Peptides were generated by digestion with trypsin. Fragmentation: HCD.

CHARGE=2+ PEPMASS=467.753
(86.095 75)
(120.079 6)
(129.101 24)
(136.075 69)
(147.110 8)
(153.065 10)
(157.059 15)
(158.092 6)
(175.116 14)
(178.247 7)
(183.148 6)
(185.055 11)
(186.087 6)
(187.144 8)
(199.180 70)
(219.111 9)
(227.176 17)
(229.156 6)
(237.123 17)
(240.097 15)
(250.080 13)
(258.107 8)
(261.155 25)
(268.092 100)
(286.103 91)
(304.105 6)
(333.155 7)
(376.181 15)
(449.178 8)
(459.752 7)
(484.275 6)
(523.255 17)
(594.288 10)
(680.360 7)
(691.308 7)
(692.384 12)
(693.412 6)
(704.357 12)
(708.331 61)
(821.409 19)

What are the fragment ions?
147.110: y1 | 261.155: y2 | 376.181: y3 | 523.255: y4 | 594.288: y5 | 708.331: y6 | 821.409: y7 | 227.176: b2 | 129.101: y1-H2O | 691.308: y6-NH3 | 199.180: a2 | 333.155: internal-NAF | 86.095: Imm-L/I | 120.079: Imm-F

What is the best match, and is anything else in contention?
ILNAFDNK
Estimated probability: 99%

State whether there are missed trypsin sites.
No.

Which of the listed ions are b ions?
b2.